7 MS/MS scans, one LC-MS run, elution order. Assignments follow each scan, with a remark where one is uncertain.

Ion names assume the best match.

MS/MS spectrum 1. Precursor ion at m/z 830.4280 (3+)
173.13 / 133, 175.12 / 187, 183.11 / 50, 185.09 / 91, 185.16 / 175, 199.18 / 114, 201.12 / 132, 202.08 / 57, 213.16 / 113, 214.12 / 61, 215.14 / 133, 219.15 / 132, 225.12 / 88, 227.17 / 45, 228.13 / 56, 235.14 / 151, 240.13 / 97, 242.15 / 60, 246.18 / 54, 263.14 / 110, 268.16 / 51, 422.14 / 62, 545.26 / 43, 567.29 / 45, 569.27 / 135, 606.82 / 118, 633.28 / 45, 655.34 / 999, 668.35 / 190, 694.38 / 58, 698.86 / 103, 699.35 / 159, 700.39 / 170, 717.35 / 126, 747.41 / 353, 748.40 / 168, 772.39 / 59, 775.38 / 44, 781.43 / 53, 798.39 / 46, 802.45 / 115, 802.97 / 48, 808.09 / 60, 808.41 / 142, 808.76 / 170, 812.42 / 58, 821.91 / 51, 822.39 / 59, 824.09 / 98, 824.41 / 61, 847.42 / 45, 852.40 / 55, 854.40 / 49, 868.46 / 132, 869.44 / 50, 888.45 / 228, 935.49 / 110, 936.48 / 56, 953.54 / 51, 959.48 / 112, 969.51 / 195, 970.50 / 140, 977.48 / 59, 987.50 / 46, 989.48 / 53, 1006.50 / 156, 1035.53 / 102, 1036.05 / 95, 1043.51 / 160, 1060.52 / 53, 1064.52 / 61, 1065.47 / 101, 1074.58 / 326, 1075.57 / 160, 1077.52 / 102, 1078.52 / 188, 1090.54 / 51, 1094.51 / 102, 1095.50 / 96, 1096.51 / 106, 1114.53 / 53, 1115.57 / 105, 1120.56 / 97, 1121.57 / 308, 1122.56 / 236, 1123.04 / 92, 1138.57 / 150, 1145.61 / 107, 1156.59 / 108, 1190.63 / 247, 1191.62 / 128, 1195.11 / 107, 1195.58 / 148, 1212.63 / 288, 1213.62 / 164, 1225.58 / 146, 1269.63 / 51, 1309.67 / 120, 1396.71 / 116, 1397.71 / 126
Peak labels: 175.12 is y1, 569.27 is y4, 668.35 is y5, 781.43 is y6, 868.46 is y7, 969.51 is y8, 987.50 is y18²⁺, 1138.57 is y21²⁺, 1195.11 is y22²⁺, 213.16 is b2, 959.48 is b10-NH3, 185.16 is a2, 824.09 is p-H2O³⁺, 824.41 is p-NH3³⁺
Proposed peptides:
#1 VLSNTGPLHGDLDTVTSLVEQHR isolated at M+1 80%
#2 VLSN[Deamidated]TGPLHGDLDTVTSLVEQHR 5%
The extra dalton could be deamidation or an isotope peak.

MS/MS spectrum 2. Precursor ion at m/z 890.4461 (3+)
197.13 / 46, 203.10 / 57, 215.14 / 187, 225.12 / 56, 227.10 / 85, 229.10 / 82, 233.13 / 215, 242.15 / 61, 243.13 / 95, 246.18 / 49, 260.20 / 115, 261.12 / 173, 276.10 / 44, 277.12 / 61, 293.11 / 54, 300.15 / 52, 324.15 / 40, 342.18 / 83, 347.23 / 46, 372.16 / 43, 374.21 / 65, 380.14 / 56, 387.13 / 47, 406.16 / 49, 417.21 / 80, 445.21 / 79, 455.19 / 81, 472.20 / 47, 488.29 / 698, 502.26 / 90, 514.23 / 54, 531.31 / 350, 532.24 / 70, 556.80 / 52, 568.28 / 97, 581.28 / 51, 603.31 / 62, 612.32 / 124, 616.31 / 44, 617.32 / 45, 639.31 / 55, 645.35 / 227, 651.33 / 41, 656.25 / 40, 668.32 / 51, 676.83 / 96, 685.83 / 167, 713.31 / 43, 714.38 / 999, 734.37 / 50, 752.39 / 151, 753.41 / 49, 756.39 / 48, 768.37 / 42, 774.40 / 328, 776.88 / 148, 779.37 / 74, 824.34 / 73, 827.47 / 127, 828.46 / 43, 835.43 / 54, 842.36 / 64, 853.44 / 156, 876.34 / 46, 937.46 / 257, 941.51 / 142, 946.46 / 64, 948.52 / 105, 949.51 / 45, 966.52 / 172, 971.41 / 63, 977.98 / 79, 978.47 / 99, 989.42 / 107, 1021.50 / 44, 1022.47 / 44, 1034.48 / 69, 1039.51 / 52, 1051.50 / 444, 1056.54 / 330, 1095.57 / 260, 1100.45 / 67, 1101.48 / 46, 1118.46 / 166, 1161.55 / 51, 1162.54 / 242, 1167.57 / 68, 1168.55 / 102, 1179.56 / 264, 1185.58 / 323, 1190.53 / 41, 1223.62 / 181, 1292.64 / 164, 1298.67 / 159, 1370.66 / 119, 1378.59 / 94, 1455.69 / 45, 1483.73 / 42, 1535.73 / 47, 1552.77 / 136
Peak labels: 260.20 is y2, 488.29 is y4, 714.38 is y6, 827.47 is y7, 941.51 is y8, 1056.54 is y9, 1185.58 is y10, 1298.67 is y11, 203.10 is b2, 639.31 is b6, 752.39 is b7, 853.44 is b8, 966.52 is b9, 1095.57 is b10, 1223.62 is b11, 612.32 is b11²⁺, 1370.66 is b12, 685.83 is b12²⁺, 977.98 is b17²⁺, 374.21 is y3-NH3, 1039.51 is y9-NH3, 1167.57 is y10-H2O, 1168.55 is y10-NH3, 835.43 is b8-H2O, 948.52 is b9-H2O, 603.31 is b11-H2O²⁺, 676.83 is b12-H2O²⁺, 197.13 is internal LT-H2O, 215.14 is internal LT, 225.12 is internal LE-H2O, 227.10 is internal PE, 229.10 is internal PM, 243.13 is internal LE, 276.10 is internal QM[Oxidation], 300.15 is internal GLE, 324.15 is internal PEP, 342.18 is internal PML, 455.19 is internal PEPM, 472.20 is internal LEDN, 568.28 is internal PEPML
Proposed peptides:
#1 TTGLEHLTLEQM[Oxidation]LEDNLPEPMLK isolated at M+1 99%
Order taken from the database: G3-H6, P18-E19, P20-M21, L22-K23

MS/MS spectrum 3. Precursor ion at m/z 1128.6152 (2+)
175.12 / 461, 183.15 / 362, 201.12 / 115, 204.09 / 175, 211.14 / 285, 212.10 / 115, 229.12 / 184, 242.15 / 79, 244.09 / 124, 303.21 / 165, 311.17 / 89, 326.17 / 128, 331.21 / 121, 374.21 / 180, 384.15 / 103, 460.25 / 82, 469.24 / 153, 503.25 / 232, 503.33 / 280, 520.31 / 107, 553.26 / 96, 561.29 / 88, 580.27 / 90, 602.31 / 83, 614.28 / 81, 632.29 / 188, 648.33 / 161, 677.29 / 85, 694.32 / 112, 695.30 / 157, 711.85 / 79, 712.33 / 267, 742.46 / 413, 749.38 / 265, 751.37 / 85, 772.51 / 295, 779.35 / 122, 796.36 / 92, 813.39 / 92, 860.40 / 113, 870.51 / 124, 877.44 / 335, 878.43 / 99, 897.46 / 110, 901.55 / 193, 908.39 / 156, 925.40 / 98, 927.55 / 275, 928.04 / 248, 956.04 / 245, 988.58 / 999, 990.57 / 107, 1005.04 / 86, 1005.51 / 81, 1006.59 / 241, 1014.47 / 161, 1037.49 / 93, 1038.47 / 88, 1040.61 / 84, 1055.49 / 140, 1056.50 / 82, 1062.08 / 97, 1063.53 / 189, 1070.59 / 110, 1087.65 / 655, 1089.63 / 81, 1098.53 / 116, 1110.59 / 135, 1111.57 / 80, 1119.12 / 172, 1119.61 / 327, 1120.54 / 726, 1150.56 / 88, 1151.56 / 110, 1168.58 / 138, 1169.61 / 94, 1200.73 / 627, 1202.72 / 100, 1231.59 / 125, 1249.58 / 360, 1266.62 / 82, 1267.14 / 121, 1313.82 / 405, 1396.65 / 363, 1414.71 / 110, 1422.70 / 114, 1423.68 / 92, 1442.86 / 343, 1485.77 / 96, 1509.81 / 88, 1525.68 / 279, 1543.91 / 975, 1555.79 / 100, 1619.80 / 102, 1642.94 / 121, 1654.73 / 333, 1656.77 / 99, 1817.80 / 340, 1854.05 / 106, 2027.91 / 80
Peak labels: 175.12 is y1, 303.21 is y2, 503.33 is y4, 772.51 is y7, 901.55 is y8, 988.58 is y9, 1087.65 is y10, 1200.73 is y11, 1313.82 is y12, 1442.86 is y13, 1543.91 is y14, 1642.94 is y15, 1854.05 is y17, 927.55 is y17²⁺, 956.04 is y18²⁺, 1006.59 is y19²⁺, 1070.59 is y20²⁺, 244.09 is b2, 712.33 is b7, 1055.49 is b10, 1168.58 is b11, 870.51 is y16-NH3²⁺, 1062.08 is y20-NH3²⁺, 384.15 is b4-H2O, 694.32 is b7-H2O, 695.30 is b7-NH3, 796.36 is b8-NH3, 925.40 is b9-NH3, 1037.49 is b10-H2O, 1038.47 is b10-NH3, 1150.56 is b11-H2O, 1151.56 is b11-NH3, 1119.12 is p-H2O²⁺, 1119.61 is p-NH3²⁺, 201.12 is internal VT, 212.10 is internal PN, 311.17 is internal PNV
Proposed peptides:
#1 DQTGPNVTELLVSEGLVTVKR isolated at M+1 99%
Order taken from the database: P5-N6, G15-V17, T18-V19

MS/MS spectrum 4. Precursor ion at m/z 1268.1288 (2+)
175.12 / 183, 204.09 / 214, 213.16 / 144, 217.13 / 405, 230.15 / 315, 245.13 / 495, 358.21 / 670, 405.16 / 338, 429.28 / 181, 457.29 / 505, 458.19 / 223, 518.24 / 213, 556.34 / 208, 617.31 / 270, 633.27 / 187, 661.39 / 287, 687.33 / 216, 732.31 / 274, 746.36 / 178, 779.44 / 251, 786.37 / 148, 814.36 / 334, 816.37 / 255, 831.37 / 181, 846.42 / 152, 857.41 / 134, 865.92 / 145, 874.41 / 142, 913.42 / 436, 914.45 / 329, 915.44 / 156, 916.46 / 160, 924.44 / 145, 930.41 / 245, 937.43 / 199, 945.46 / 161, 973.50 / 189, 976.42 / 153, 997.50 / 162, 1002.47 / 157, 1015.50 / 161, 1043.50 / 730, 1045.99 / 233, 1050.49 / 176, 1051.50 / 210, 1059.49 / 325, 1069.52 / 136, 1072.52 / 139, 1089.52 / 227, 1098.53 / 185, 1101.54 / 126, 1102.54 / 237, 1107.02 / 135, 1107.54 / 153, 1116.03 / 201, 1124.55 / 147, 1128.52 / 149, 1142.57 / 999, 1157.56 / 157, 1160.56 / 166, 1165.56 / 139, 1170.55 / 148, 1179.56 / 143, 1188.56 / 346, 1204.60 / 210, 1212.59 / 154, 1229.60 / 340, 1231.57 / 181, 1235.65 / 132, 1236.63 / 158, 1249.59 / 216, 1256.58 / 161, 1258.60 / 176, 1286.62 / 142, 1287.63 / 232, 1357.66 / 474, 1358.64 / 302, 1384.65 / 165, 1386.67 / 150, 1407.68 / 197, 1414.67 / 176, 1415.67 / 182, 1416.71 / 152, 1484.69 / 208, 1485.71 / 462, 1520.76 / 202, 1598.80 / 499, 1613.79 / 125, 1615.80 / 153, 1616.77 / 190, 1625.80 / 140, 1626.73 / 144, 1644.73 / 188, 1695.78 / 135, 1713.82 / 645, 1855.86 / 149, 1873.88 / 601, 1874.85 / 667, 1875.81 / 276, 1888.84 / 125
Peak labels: 661.39 is y6, 230.15 is b2, 687.33 is b7, 816.37 is b8, 930.41 is b10, 1043.50 is b11, 1142.57 is b12, 1229.60 is b13, 1286.62 is b14, 1357.66 is b15, 1414.67 is b16, 1485.71 is b17, 1598.80 is b18, 1713.82 is b19, 857.41 is b19²⁺, 1873.88 is b20, 937.43 is b20²⁺, 1059.49 is b22²⁺, 1116.03 is b23²⁺, 1165.56 is b24²⁺, 1102.54 is y10-H2O, 1287.63 is y13-H2O, 1124.55 is b12-H2O, 1212.59 is b13-NH3, 1855.86 is b20-H2O, 1050.49 is b22-H2O²⁺, 1107.02 is b23-H2O²⁺, 1107.54 is b23-NH3²⁺, 1015.50 is a11, 1386.67 is a16, 358.21 is internal PFL, 405.16 is internal C[Carbamidomethyl]PF, 458.19 is internal PSSAD, 518.24 is internal C[Carbamidomethyl]PFL, 556.34 is internal PFLVV, 1415.67 is b16 13C
Proposed peptides:
#1 TKPSSADEGGIVSGAGALDC[Carbamidomethyl]PFLVVS isolated at M+1 99%
Order taken from the database: T1-K2, P3-D7, P21-F22, V25-S26

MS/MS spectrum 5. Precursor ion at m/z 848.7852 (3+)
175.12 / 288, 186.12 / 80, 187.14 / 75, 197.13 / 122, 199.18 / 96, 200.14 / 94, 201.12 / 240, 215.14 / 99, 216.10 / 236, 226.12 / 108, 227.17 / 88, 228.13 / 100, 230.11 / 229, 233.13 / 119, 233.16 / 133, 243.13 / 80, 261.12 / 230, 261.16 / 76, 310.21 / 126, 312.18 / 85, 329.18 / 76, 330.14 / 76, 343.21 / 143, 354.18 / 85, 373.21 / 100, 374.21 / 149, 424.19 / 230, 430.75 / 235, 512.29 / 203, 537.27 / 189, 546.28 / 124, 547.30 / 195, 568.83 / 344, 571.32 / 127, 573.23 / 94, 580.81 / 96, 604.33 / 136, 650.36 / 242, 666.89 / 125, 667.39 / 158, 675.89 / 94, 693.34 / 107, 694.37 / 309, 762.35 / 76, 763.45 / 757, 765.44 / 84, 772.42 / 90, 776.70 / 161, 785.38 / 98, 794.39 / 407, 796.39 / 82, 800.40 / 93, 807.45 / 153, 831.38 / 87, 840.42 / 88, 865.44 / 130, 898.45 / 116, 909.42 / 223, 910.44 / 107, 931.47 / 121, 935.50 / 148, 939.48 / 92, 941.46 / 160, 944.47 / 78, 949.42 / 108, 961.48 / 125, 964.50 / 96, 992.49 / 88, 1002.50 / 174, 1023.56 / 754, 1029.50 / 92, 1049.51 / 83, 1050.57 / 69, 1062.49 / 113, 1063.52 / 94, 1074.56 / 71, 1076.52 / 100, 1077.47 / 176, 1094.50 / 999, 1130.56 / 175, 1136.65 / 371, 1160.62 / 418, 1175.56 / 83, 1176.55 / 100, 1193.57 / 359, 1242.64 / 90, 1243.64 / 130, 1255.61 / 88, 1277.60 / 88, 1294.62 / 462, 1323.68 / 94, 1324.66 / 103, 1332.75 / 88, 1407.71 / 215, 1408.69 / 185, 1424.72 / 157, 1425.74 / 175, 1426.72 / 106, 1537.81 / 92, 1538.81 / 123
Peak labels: 175.12 is y1, 312.18 is y2, 546.28 is y4, 693.34 is y5, 794.39 is y6, 909.42 is y7, 1094.50 is y9, 1193.57 is y10, 1294.62 is y11, 1407.71 is y12, 230.11 is b2, 329.18 is b3, 537.27 is b5, 650.36 is b6, 763.45 is b7, 430.75 is b8²⁺, 1023.56 is b9, 512.29 is b9²⁺, 1136.65 is b10, 568.83 is b10²⁺, 675.89 is b12²⁺, 1077.47 is y9-NH3, 1175.56 is y10-H2O, 1176.55 is y10-NH3, 1277.60 is y11-NH3, 1332.75 is b12-H2O, 666.89 is b12-H2O²⁺, 667.39 is b12-NH3²⁺, 187.14 is internal LT-CO, 197.13 is internal LT-H2O, 199.18 is internal LL-CO, 200.14 is internal QV-CO, 201.12 is internal TV, 215.14 is internal LT, 227.17 is internal LL, 228.13 is internal QV, 233.13 is internal PY-CO, 261.12 is internal PY, 374.21 is internal LPY
Proposed peptides:
#1 TQVHALLPYILTVANDTFYAHR isolated at M+1 99%
Order taken from the database: T1-Q2, H4-A5, A14-N15, Y19-A20

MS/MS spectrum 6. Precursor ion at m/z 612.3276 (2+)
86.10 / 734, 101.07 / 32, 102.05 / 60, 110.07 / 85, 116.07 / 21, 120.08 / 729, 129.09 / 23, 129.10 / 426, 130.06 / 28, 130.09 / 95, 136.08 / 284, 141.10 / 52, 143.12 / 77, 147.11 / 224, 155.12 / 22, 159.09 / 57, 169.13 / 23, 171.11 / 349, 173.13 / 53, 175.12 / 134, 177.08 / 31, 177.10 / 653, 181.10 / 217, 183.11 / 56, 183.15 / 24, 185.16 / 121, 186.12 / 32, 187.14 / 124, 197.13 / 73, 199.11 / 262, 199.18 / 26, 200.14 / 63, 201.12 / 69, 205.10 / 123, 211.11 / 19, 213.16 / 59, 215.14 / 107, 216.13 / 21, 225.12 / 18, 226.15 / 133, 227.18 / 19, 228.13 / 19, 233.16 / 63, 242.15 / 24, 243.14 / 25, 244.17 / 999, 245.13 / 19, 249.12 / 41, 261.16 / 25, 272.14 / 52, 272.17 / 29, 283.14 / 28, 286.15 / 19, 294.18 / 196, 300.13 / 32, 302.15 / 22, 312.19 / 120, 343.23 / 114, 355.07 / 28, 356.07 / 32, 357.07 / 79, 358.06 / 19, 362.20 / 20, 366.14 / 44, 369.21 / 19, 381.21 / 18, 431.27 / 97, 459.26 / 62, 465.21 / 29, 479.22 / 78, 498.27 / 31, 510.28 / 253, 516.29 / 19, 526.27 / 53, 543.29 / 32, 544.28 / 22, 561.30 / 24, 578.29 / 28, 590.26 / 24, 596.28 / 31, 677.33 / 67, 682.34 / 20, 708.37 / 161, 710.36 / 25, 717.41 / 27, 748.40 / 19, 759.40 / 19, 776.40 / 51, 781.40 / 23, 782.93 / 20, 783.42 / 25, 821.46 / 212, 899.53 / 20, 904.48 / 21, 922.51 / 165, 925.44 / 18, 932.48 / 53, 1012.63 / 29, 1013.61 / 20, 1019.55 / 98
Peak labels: 147.11 is y1, 244.17 is y2, 343.23 is y3, 561.30 is y4, 708.37 is y5, 821.46 is y6, 922.51 is y7, 1019.55 is y8, 510.28 is y8²⁺, 205.10 is b2, 302.15 is b3, 516.29 is b5, 129.10 is y1-H2O, 130.09 is y1-NH3, 226.15 is y2-H2O, 543.29 is y4-H2O, 498.27 is b5-H2O, 177.10 is a2, 169.13 is internal VP-CO, 171.11 is internal PT-CO, 181.10 is internal PT-H2O, 187.14 is internal TL-CO, 197.13 is internal VP, 199.11 is internal PT, 215.14 is internal TL, 233.16 is internal LF-CO, 245.13 is internal FP, 261.16 is internal LF, 294.18 is internal PTL-H2O, 312.19 is internal PTL, 459.26 is internal FPTL, 465.21 is internal FW[Dioxidation]V, 578.29 is internal LFW[Dioxidation]V, 677.33 is internal PTLFW[Dioxidation], 776.40 is internal PTLFW[Dioxidation]V, 86.10 is imm. L/I, 120.08 is imm. F, 159.09 is imm. W
Proposed peptides:
#1 GFPTLFW[Dioxidation]VPK 90%
Mass error: +1.6 ppm | Order taken from the database: G1-F2

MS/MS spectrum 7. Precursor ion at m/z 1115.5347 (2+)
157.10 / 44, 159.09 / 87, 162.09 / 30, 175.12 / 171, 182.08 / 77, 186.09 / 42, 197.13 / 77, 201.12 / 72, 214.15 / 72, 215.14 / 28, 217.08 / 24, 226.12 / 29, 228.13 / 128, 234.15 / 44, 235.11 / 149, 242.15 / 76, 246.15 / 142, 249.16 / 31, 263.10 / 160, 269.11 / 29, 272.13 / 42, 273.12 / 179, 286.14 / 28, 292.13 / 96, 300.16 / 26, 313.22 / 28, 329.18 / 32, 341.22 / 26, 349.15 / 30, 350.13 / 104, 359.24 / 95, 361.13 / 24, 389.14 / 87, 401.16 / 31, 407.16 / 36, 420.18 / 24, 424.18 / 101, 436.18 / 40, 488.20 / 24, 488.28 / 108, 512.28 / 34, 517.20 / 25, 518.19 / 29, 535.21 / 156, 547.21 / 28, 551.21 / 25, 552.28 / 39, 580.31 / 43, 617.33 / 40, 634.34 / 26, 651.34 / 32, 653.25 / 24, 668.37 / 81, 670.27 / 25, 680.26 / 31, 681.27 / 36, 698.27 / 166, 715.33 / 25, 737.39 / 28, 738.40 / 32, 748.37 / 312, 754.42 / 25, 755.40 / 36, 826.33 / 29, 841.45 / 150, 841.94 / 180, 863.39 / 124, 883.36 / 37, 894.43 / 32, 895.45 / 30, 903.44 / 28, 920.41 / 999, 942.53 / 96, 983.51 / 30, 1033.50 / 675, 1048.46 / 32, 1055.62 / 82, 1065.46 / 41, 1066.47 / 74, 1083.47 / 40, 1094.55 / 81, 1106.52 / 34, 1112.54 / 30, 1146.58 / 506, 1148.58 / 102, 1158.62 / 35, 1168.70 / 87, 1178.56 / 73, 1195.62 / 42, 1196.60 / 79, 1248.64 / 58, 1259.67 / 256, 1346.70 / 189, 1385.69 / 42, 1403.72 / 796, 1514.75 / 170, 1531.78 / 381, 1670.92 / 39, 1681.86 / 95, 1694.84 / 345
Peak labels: 175.12 is y1, 246.15 is y2, 359.24 is y3, 488.28 is y4, 617.33 is y5, 748.37 is y6, 863.39 is y7, 920.41 is y8, 1033.50 is y9, 1146.58 is y10, 1259.67 is y11, 1346.70 is y12, 1403.72 is y13, 1531.78 is y14, 1694.84 is y15, 263.10 is b2, 350.13 is b3, 407.16 is b4, 535.21 is b5, 698.27 is b6, 826.33 is b7, 883.36 is b8, 1083.47 is b10, 1514.75 is y14-NH3, 903.44 is y16-NH3²⁺, 389.14 is b4-H2O, 517.20 is b5-H2O, 518.19 is b5-NH3, 1065.46 is b10-H2O, 235.11 is a2, 1106.52 is p-NH3²⁺, 186.09 is internal GQ, 201.12 is internal SL, 273.12 is internal SGQ, 286.14 is internal LGD, 292.13 is internal QY, 349.15 is internal GQY, 436.18 is internal SGQY, 1066.47 is b10-H2O 13C
Proposed peptides:
#1 DFSGQYQGSLLLGDMEEIAR isolated at M+1 99%
Order taken from the database: D1-F2

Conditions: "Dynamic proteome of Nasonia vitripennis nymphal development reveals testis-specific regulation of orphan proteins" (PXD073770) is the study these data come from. Derived from Nasonia vitripennis. Protein cleavage by trypsin. Which instrument? Q Exactive HF.